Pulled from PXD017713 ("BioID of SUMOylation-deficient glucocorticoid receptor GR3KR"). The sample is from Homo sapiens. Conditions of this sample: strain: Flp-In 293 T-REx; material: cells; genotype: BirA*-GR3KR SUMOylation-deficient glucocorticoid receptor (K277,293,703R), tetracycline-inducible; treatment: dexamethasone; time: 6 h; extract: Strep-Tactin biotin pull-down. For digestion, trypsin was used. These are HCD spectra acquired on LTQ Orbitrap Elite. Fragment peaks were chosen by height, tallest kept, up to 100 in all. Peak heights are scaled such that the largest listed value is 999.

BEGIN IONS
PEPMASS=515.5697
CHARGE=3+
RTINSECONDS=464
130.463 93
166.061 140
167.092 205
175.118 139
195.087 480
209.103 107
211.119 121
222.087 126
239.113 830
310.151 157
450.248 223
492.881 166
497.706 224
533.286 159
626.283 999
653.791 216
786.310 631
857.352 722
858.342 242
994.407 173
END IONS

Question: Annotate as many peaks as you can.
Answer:
y1+: 175.118
y5+: 626.283
y6+: 786.310
y7+: 857.352
y8+: 994.407
y8++: 497.706
y12++: 653.791
b2+: 239.113
b3+: 310.151
b6-H2O+: 533.286
a2+: 211.119
int(HA): 209.103

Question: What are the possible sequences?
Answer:
- THAGALHAC(cam)PHC(cam)GR, very strong

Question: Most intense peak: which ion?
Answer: m/z 626.283 = y5+; the last 5 residues (PHCGR), charge 1+.

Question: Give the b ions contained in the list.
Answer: b2 and b3.

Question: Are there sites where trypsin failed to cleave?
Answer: Missed sites: 0.

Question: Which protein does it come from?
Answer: Zinc finger and BTB domain-containing protein 9 (ZBTB9, Q96C00), residues 432 to 445.